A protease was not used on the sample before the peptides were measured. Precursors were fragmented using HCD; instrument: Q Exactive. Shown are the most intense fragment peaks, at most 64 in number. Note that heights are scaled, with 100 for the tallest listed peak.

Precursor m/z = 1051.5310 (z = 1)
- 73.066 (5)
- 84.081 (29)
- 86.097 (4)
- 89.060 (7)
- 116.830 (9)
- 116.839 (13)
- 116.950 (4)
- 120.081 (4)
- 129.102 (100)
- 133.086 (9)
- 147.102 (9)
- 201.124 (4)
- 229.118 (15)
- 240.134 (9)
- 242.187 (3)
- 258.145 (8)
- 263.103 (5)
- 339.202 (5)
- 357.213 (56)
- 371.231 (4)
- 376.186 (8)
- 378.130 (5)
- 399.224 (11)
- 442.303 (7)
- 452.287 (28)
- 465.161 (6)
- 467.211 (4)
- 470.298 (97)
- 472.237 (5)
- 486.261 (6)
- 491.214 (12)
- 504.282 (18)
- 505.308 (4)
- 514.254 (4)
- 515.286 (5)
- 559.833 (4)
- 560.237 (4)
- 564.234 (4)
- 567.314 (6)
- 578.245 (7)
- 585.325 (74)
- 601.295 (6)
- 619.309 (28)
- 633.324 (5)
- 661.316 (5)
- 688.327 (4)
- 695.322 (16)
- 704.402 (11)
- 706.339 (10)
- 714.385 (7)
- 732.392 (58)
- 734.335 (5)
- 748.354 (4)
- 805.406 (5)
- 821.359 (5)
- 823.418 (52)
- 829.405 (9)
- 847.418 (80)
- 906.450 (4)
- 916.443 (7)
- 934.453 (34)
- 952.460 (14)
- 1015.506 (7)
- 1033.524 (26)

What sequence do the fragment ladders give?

Precursor m/z 1051.5310 at 1+ works out to 1050.524 Da neutral mass.

y series, read from the C-terminus, beginning at water plus a proton (19.018):
y ion 467.211: +448.193 = a stretch that the mass alone does not identify
y ion 695.322: +228.111 = a gap consistent with D + L/I, or E + V, or M + P
y ion 823.418: +128.096 = K
y ion 952.460: +129.042 = E
Interval from the last y ion to the full peptide (MH+): 99.07 = V

Start at 1.007 (a proton) and follow the b series from the N-terminus:
b2 229.118: +228.111 = a gap consistent with D + L/I, or E + V, or M + P
b3 357.213: +128.095 = K
b4 470.298: +113.085 = L/I
b5 585.325: +115.027 = D
b6 732.392: +147.067 = F
b7 847.418: +115.026 = D
b8 934.453: +87.035 = S
Spacing between the final b ion and MH+ minus water: 99.07 = V

The assignment is VEKIDFDSV, and calculation gives its mass as 1050.523 Da. Telling L from I takes more than these masses.

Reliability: 99%
Assignments:
imm K-17 84.081
imm L/I 86.097
imm F 120.081
a2 201.124
b2 229.118
internal EK-18 240.134
internal KI 242.187
internal EK 258.145
internal DF 263.103
b3 357.213
internal EKI 371.231
internal IDF 376.186
internal DFD 378.130
a4 442.303
b4-18 452.287
internal DFDS 465.161
y4 467.211
b4 470.298
internal IDFD 491.214
internal KIDF 504.282
y5-18 564.234
b5-18 567.314
b5 585.325
y6 695.322
a6 704.402
b6-18 714.385
b6 732.392
y7-18 805.406
y7 823.418
b7-18 829.405
b7 847.418
a8 906.450
b8-18 916.443
b8 934.453
y8 952.460
precursor-18 1033.524